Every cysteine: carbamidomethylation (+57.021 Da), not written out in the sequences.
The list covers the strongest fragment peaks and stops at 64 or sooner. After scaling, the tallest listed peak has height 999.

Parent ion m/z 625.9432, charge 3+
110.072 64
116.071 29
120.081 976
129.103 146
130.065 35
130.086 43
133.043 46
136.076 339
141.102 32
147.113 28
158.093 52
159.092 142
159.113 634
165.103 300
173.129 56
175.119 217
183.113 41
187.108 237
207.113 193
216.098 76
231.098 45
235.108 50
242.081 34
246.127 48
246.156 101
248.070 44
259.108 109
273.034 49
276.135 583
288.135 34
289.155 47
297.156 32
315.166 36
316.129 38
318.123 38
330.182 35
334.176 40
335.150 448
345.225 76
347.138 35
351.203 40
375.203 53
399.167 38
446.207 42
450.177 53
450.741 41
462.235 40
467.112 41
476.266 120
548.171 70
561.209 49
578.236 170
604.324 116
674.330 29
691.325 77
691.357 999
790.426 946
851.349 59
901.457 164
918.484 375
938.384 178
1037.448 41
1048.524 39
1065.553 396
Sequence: AYSTWETVSCLQDCR
ID confidence: 99%
Elemental formula: C78H118N22O28S2
Mass error: +8.0 ppm
Explained intensity: 22%
Cleavages seen: 9 of 14
From protein: Acyl-coenzyme A oxidase-like protein (Acoxl, Q9DBS4)
Organism: Mus musculus
Stretches of unproven order: A1-Y2, S3-T7
Interpreted peaks:
immonium C(cam) 133.043
immonium Y 136.076
y1-NH3 158.093
immonium W 159.092
y1 175.119
a2 207.113
b2 235.108
y2-NH3 318.123
y2 335.150
int(VSC) 347.138
y3 450.177
y4-NH3 561.209
y4 578.236
y5 691.325
y6 851.349
y7 938.384
y8 1037.448
Apparently also in the isolation window: SVFQVSQMVAR (2+), giving b2 187.108, y2 246.156, b3 334.176, y3 345.225, b4 462.235, y4 476.266, y5 604.324, y6 691.357, y7 790.426, y8 918.484, y9 1065.553

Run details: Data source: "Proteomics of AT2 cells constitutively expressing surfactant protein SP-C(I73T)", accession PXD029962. Taxonomy: Mus musculus. Recorded for this sample: strain: C57BL/6J; material: isolated lung alveolar type 2 cells; genotype: Sftpc I73T knock-in with Emc3 deletion in AT2 cells (I73T/CreERT;Emc3 flox/flox). Proteolysis: trypsin. Acquisition details: instrument Q Exactive HF, fragmentation HCD.